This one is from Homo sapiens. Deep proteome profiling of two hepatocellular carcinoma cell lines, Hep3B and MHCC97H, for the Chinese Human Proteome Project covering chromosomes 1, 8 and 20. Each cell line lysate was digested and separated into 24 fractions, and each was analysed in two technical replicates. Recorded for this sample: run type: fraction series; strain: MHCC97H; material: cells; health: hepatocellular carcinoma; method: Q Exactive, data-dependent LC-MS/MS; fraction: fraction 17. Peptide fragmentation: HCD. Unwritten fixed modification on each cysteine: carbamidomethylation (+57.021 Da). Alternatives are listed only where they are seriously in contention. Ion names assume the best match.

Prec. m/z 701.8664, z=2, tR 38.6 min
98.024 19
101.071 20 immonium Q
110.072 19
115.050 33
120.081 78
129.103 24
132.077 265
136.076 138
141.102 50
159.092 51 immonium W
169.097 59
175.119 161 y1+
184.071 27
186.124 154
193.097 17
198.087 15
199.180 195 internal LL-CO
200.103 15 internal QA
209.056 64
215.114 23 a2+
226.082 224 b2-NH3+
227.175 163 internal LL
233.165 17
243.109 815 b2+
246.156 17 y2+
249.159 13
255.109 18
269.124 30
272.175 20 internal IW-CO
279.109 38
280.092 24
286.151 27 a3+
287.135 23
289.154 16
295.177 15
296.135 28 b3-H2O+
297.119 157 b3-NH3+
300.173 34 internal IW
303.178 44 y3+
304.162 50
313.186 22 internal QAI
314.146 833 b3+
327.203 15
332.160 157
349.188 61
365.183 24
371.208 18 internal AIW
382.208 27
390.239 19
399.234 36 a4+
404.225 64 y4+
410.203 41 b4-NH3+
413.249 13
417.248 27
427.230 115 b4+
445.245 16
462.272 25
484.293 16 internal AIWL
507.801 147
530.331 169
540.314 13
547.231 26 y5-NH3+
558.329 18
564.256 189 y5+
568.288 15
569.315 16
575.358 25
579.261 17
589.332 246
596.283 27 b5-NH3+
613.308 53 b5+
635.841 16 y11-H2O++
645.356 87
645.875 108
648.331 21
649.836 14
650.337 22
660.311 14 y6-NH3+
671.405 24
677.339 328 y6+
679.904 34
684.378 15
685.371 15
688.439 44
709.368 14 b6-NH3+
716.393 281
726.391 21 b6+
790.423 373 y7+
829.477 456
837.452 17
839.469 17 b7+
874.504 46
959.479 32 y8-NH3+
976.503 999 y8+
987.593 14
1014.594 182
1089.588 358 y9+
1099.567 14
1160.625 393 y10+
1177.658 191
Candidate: NQAIWLLCTGAR
ID confidence: 0.99
Chemical formula: C61H99N19O17S | Explained intensity: 61% | Precursor neutral mass: 1401.718 Da | Stretches of unproven order: N1-Q2